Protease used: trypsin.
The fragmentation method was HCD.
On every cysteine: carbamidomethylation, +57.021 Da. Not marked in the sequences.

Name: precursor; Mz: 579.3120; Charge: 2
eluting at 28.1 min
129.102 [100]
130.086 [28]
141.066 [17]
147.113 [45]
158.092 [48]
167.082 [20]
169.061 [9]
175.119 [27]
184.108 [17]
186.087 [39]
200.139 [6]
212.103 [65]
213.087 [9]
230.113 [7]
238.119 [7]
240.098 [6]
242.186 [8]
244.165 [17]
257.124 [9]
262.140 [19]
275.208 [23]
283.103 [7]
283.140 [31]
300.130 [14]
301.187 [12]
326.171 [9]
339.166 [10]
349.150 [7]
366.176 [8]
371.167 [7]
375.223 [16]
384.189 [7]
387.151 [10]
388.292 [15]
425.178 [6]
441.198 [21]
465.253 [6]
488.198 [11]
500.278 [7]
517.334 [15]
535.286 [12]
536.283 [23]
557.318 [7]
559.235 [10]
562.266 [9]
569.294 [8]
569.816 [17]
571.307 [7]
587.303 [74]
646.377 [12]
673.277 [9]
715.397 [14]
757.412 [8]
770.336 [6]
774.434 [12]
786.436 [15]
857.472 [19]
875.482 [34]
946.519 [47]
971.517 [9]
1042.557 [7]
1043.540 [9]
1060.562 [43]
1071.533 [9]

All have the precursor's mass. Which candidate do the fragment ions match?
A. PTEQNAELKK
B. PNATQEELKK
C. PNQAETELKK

B, that is, PNATQEELKK.

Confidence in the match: secure, 99%
Annotation:
y1-H2O: 129.10
y1-NH3: 130.09
y1: 147.11
a2: 184.11
b2: 212.10
y2: 275.21
b3: 283.14
b4-H2O: 366.18
b4: 384.19
internal QEE: 387.15
y3: 388.29
y8-NH3 2+: 465.25
internal TQEE: 488.20
y4: 517.33
y5: 646.38
y6-NH3: 757.41
b7: 770.34
y6: 774.43
y7-H2O: 857.47
y7: 875.48
y8: 946.52
y9-H2O: 1042.56
y9-NH3: 1043.54
y9: 1060.56